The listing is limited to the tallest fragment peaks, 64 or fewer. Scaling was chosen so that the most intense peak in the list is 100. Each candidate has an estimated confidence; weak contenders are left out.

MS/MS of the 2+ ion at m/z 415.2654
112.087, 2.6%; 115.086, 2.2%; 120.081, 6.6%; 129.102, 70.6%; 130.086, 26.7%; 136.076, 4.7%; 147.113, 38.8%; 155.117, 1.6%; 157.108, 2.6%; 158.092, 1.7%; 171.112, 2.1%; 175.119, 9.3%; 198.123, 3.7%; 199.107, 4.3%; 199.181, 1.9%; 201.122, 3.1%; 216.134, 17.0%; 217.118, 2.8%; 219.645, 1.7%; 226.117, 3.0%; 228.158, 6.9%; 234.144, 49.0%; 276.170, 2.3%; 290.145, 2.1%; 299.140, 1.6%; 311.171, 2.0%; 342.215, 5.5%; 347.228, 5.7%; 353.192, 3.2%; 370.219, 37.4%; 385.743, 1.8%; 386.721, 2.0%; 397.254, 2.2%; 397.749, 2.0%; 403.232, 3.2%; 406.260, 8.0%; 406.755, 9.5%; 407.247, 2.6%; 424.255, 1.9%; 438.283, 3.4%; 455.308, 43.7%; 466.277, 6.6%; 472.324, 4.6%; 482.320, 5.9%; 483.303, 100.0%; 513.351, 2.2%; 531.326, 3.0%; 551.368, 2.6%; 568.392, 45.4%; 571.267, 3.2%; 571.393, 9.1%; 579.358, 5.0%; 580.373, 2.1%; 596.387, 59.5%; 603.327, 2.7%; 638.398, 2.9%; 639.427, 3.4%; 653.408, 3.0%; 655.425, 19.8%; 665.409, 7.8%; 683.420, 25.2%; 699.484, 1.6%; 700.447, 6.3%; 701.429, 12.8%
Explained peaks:
imm. R-NH3: 112.087
y1-H2O: 129.102
y1-NH3: 130.086
y1: 147.113
internal-LS: 201.122
y2-H2O: 216.134
y2-NH3: 217.118
y2: 234.144
b6 2+: 342.215
y3: 347.228
b3-NH3: 353.192
b3: 370.219
p-H2O 2+: 406.260
p-NH3 2+: 406.755
a4: 455.308
b4-NH3: 466.277
b4: 483.303
a5: 568.392
b5-NH3: 579.358
b5: 596.387
a6: 655.425
b6-H2O: 665.409
b6: 683.420
Rank 1: RVNILSK
Assignment confidence: good, 95%
Calculated monoisotopic mass: 828.5181 Da
Share of listed intensity explained: 80%
Neutral mass: 828.516 Da
Stretches of unproven order: R1-N3

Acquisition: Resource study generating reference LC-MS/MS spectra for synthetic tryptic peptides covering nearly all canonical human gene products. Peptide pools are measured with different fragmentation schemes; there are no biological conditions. Recorded for this sample: run type: standard. The peptide ions were fragmented by HCD. Origin: chemical peptide synthesis.